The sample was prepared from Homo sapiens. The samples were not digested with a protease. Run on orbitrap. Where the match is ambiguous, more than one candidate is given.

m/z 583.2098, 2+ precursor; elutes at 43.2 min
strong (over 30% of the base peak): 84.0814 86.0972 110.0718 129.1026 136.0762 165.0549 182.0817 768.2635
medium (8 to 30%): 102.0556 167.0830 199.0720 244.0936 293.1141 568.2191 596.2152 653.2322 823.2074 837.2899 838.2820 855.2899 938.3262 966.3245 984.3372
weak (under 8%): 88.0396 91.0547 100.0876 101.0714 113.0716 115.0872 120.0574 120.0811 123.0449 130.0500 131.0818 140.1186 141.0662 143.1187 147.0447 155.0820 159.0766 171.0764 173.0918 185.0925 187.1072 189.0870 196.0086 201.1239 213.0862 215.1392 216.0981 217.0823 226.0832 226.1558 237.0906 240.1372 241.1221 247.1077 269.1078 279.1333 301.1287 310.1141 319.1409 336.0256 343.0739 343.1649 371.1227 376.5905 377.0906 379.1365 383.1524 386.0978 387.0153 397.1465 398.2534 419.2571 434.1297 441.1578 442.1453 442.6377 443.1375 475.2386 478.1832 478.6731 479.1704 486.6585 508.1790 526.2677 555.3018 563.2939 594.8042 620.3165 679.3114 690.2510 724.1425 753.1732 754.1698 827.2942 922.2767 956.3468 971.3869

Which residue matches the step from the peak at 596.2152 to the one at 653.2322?
They sit 57.0170 apart, and that matches glycine (G) (residue mass 57.0215).

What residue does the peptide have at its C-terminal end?
Residue: tyrosine (Y).

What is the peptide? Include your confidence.
[-17.0265]-QTDMHGDSEY
Posterior probability: 0.99

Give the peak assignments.
182.0817 y1 +Y | 213.0862 b2 +[-17.0265]-QT | 596.2152 b5 +DMH | 653.2322 b6 +G | 768.2635 b7 +D | 855.2899 b8 +S | 984.3372 b9 +E | 293.1141 y2-H2O | 837.2899 b8-H2O | 966.3245 b9-H2O | 185.0925 a2 | 568.2191 a5 | 827.2942 a8 | 956.3468 a9 | 189.0870 internal TD-CO | 199.0720 internal TD-H2O | 217.0823 internal TD | 269.1078 internal MH | 310.1141 internal HGD | 397.1465 internal HGDS | 441.1578 internal DMHG | 88.0396 immonium D | 101.0714 immonium Q | 102.0556 immonium E | 110.0718 immonium H | 136.0762 immonium Y

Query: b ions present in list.
b2, b5, b6, b7, b8 and b9.

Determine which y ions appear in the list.
y1.